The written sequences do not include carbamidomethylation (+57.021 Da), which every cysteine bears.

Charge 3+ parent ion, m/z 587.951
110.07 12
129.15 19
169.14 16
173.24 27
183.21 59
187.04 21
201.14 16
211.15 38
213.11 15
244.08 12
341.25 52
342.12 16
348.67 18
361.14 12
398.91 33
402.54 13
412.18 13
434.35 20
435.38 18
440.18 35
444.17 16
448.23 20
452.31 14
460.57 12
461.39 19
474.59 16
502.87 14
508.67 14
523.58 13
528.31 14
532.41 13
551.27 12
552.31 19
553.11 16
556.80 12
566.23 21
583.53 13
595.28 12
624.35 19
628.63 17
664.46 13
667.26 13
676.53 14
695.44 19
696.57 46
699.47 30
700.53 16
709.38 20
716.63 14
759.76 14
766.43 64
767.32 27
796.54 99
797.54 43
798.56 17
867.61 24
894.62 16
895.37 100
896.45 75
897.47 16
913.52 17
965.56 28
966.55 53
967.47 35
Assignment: AEAHEGGGGEAPLPQDVK
Reliability: good
Alternatives: nothing close
Explained intensity: 49%
Backbone bonds with an ion: 8 of 17
Protein: Uncharacterized protein (TGME49_313480, S8ERD7)
Position in protein: 297-314
Taxon: Toxoplasma gondii
Neutral mass: 1760.831 Da
Stretches of unproven order: A1-E2, A3-G6, L13-Q15, D16-K18
Fragment matches:
110.07: immonium H
129.15: y1-H2O+
173.24: a2+
183.21: b2-H2O+
201.14: b2+
361.14: y3+
398.91: y7++
434.35: y8++
448.23: b10++
532.41: b12++
595.28: b6+
624.35: a7+
699.47: y6+
700.53: y6+ 13C
709.38: b8+
766.43: b9+
767.32: b9+ 13C
796.54: y7+
797.54: y7+ 13C
867.61: y8+
895.37: b10+
966.55: b11+
967.47: b11+ 13C

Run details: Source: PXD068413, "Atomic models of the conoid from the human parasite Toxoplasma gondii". The biological source of the sample is Toxoplasma gondii. Enzymatic digestion was performed using trypsin. Instrument used: Orbitrap Eclipse. Low-resolution MS/MS; allow 0.5 m/z on fragment masses.